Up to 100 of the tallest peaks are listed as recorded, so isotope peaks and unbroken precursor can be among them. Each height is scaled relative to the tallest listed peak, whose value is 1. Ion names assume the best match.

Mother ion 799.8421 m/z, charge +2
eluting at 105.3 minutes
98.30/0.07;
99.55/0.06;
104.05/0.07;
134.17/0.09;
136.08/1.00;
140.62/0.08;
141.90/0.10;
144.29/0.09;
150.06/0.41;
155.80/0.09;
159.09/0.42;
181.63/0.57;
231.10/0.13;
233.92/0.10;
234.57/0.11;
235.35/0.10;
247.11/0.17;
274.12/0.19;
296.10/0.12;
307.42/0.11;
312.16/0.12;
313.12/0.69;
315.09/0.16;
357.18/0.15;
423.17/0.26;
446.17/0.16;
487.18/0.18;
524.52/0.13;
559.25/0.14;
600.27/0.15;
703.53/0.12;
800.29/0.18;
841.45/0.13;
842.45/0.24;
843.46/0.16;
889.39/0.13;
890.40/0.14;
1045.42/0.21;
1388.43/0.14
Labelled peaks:
150.06 → y1
313.12 → y2
446.17 → b4
559.25 → b5
1045.42 → b10
423.17 → y3-18
104.05 → imm. M
136.08 → imm. Y
159.09 → imm. W
Putative peptide: GSDWLGDQDAIQYM (prob. 90%)
Mods: none | Molecular formula: C69H99N17O25S | Calculated mass: 1597.6719 Da | Precursor mass error: -1.4 ppm | Matched intensity: 44% | Bond coverage: 5 of 13 | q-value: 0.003 | Order not fixed by the main ion series: G1-W4, G6-A10, I11-Q12

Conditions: The sample was sourced from Arabidopsis thaliana. Enzymatic digestion was performed using trypsin. How were the spectra acquired? On Orbitrap Fusion, using HCD.